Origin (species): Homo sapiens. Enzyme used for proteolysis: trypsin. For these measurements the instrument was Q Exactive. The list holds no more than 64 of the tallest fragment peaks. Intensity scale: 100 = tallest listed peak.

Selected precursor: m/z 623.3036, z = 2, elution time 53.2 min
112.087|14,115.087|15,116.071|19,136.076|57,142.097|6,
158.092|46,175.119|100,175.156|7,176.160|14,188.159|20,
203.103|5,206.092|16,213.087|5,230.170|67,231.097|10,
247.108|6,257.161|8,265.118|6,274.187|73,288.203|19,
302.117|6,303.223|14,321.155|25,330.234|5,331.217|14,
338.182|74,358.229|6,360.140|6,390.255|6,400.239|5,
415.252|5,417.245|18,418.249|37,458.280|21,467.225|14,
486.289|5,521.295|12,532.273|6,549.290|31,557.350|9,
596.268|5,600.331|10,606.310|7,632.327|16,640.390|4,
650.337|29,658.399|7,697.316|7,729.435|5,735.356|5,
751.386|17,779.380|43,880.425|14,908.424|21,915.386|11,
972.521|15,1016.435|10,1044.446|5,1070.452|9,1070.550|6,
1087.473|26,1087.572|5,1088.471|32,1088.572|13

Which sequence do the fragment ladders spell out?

The neutral mass of the precursor (m/z 623.3036, 2+) is 1244.593 Da.

y series from the C-terminal end, starting value H2O + H+ (19.018):
y1 175.119: +156.101 = R
y2 338.182: +163.063 = Y
y3 467.225: +129.043 = E
y4 596.268: +129.043 = E
y5 697.316: +101.048 = T
y7 915.386: +218.070 = a gap that may be A + M(+15.99), or M + S (this step gives no order)
From the end of the y ladder to the whole peptide (MH+): 330.21 = T with the terminal +229.16

Take a proton (1.007) as the start and read the b series from the N-terminus:
b1 331.217: +330.210 = T with the terminal +229.16
b2 418.249: +87.032 = S
b3 549.290: +131.041 = M
b4 650.337: +101.047 = T
b5 779.380: +129.043 = E
b6 908.424: +129.044 = E
Remaining mass between the last b ion and MH+ - H2O: 319.17 = a gap that may be R + Y (this step gives no order)

Calculated mass 1244.591 Da; matched peptide [TMT6plex]-TSMTEEYR.

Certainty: 99%
Ions assigned: 112.087 is immonium R-NH3 | 136.076 is immonium Y | 158.092 is y1-NH3 | 175.119 is y1 | 203.103 is int(TE-CO) | 213.087 is int(TE-H2O) | 230.170 is tag ion | 231.097 is int(TE) | 303.223 is a1 | 321.155 is y2-NH3 | 331.217 is b1 | 338.182 is y2 | 360.140 is int(TEE) | 390.255 is a2 | 400.239 is b2-H2O | 418.249 is b2 | 467.225 is y3 | 521.295 is a3 | 549.290 is b3 | 596.268 is y4 | 632.327 is b4-H2O | 650.337 is b4 | 697.316 is y5 | 751.386 is a5 | 779.380 is b5 | 880.425 is a6 | 908.424 is b6 | 915.386 is y7